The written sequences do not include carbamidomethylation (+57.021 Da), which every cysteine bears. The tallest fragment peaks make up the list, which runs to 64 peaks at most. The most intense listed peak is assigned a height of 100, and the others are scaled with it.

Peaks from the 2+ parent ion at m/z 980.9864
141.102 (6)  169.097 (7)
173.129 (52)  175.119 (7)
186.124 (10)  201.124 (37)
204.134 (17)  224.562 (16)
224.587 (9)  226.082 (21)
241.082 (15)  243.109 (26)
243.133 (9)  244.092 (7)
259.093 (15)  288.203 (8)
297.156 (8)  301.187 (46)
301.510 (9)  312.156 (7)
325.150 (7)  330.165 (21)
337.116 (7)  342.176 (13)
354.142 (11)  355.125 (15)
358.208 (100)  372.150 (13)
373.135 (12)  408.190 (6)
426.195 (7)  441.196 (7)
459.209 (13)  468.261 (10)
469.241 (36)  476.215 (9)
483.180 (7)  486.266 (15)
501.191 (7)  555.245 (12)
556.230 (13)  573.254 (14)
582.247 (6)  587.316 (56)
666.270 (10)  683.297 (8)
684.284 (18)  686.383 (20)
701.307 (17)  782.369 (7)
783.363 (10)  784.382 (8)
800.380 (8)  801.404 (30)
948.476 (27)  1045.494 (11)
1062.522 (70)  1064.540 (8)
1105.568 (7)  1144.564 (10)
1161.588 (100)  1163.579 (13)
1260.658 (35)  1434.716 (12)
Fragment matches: none made
Candidate: unassigned
Precursor neutral mass: 1959.958 Da

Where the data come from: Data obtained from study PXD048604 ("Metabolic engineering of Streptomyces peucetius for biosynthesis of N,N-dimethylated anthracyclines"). Organism(s): Streptomyces peucetius subsp. caesius. Digested with trypsin. Recorded with HCD fragmentation (instrument: Q Exactive HF).